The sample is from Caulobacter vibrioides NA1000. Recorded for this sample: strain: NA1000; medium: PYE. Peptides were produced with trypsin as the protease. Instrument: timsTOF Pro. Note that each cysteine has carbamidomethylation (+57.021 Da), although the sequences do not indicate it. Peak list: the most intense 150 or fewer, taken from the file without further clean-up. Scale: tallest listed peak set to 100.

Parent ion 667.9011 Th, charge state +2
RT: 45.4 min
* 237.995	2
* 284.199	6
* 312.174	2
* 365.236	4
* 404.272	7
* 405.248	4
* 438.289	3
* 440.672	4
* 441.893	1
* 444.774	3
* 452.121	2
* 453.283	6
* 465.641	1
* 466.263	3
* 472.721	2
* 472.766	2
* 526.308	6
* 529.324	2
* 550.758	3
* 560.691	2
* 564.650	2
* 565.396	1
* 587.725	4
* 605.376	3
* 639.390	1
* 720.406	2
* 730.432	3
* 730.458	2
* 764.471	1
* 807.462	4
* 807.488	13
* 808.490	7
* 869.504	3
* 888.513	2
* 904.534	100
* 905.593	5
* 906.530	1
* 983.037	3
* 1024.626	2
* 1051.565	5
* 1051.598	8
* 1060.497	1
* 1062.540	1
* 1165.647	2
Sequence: VAIFPPATLLHR (0.90)
Molecular formula: C64H103N17O14
Monoisotopic mass: 1333.7870 Da
Matched intensity: 60%
Cleavages seen: 5 of 11
Protein's organism: Caulobacter vibrioides
Precursor neutral mass: 1333.788 Da
Fragment annotation:
m/z 904.53: y8
m/z 807.49: y7
m/z 1051.60: y9
m/z 808.49: y7 M+1
m/z 284.20: b3
m/z 526.31: y9^2
m/z 312.17: y2
m/z 639.39: y5